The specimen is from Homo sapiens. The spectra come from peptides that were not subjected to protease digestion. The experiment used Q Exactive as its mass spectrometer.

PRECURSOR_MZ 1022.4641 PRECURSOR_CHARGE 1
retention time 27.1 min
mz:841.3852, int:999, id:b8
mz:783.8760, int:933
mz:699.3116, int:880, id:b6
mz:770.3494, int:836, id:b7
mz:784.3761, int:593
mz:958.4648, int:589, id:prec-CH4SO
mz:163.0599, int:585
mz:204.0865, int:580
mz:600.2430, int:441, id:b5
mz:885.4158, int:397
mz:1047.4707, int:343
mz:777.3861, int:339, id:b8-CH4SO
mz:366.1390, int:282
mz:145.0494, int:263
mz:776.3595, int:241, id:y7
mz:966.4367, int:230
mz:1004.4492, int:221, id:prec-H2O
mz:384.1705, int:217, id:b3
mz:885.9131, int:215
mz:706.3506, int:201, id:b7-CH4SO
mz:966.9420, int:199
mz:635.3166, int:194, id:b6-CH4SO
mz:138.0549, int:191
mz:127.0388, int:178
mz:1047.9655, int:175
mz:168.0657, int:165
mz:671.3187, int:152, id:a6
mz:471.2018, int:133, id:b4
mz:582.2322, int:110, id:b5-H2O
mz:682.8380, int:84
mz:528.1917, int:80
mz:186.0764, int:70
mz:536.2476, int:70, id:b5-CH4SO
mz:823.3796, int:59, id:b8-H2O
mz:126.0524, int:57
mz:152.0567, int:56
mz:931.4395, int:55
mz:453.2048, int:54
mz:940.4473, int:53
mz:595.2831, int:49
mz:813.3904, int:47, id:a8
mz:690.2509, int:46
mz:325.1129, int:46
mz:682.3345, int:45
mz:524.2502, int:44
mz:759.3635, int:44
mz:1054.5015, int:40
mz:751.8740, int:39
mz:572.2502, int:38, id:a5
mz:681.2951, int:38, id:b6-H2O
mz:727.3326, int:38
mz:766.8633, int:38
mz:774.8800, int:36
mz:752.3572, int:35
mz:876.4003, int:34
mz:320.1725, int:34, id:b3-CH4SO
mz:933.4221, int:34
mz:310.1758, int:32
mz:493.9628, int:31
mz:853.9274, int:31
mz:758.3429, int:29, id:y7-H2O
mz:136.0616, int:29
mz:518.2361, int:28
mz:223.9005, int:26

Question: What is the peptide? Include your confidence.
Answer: M(ox)VHSEVAAY (secure)

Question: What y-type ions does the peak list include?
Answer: y7.

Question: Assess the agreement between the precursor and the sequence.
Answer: Calc. m/z 1022.4612, error +2.9 ppm.

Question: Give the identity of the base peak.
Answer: The signal at m/z 841.3852 corresponds to b8, namely the first 8 residues (MVHSEVAA), charge 1+.